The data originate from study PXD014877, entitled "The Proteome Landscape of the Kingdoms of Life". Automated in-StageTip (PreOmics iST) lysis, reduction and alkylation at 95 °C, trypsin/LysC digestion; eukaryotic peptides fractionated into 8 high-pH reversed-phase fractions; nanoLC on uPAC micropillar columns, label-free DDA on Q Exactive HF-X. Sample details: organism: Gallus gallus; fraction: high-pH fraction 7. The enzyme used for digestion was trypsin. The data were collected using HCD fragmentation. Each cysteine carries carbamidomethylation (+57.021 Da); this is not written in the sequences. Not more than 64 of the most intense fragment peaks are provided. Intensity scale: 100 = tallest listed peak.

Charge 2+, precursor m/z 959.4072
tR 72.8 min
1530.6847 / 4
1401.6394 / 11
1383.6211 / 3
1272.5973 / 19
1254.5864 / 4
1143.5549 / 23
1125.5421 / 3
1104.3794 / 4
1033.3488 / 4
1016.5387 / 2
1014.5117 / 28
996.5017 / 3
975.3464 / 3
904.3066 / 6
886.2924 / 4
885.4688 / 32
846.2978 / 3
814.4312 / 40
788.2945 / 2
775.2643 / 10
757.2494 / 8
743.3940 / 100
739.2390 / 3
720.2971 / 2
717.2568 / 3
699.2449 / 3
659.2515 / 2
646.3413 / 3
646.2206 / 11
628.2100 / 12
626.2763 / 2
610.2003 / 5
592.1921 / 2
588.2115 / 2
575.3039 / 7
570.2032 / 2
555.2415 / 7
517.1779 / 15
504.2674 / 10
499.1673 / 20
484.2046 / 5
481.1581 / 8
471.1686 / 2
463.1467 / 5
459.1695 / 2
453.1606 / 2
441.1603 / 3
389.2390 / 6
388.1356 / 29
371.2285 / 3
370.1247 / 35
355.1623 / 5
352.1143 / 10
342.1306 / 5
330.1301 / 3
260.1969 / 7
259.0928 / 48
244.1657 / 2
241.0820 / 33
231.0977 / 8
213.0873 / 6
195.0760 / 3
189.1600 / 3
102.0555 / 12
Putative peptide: EEEEEEEEEEPVQRK
Reliability: probable, 90%
Modified residues: none
Precursor mass error: -6.5 ppm
Intensity explained: 52%
Backbone bonds with an ion: 7 of 14
From protein: Remodeling and spacing factor 1 isoform X1 (rsf1b.1, A0A8M6Z8X0)
Location: 1400-1414
Precursor neutral mass: 1916.800 Da
Order not fixed by the main ion series: E9-K15
Marked peaks: b2 (259.0928) | b3-H2O (370.1247) | b2-H2O (241.0820) | b3 (388.1356) | y8 (1014.5117) | y9 (1143.5549) | b4-H2O (499.1673) | y10 (1272.5973) | b4 (517.1779) | a1 (102.0555) | b5-H2O (628.2100) | b5 (646.2206) | y11 (1401.6394) | b6 (775.2643) | b6-H2O (757.2494) | a2 (231.0977) | b7 (904.3066) | y12 (1530.6847) | b8 (1033.3488) | y10-H2O (1254.5864) | b7-H2O (886.2924) | y8-H2O (996.5017) | y9-H2O (1125.5421)